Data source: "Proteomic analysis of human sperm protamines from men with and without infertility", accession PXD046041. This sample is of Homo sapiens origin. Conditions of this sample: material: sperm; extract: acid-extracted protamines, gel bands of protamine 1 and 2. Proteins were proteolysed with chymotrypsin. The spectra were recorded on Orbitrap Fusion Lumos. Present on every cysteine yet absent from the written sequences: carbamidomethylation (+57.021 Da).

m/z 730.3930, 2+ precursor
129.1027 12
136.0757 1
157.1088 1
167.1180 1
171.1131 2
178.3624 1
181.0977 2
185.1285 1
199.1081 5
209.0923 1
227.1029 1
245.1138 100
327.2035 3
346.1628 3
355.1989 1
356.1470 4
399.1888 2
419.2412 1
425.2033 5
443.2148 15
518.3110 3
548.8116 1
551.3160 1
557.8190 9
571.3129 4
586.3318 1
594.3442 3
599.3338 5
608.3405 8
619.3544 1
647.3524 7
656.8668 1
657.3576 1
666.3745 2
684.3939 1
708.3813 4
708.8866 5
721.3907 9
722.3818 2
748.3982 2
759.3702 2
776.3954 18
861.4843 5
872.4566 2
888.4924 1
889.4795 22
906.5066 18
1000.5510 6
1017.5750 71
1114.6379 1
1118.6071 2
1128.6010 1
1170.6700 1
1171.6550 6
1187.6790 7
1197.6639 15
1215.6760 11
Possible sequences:
1. RVYVEELKPTPE, probability 0.99
Modifications: none | Precursor mass error: -0.3 ppm | Cleavages seen: 9 of 11 | Measured neutral mass: 1458.771 Da | Cleavage: one end was not made by the enzyme | Residues whose order the peaks leave open: R1-Y3
Fragment assignments:
* 136.0757 = imm. Y
* 171.1131 = PT-CO internal
* 181.0977 = PT-H2O internal
* 199.1081 = PT internal
* 227.1029 = y2-H2O
* 245.1138 = y2
* 327.2035 = KPT internal
* 346.1628 = y3
* 419.2412 = b3
* 425.2033 = y4-H2O
* 443.2148 = y4
* 518.3110 = b4
* 548.8116 = b9-H2O^2
* 557.8190 = b9^2
* 571.3129 = y5
* 599.3338 = b10-H2O^2
* 608.3405 = b10^2
* 619.3544 = a5
* 647.3524 = b5
* 656.8668 = b11^2
* 684.3939 = y6
* 721.3907 = precursor-H2O^2
* 748.3982 = a6
* 759.3702 = b6-NH3
* 776.3954 = b6
* 861.4843 = a7
* 872.4566 = b7-NH3
* 889.4795 = b7
* 1000.5510 = b8-NH3
* 1017.5750 = b8
* 1114.6379 = b9
* 1187.6790 = a10
* 1197.6639 = b10-H2O
* 1215.6760 = b10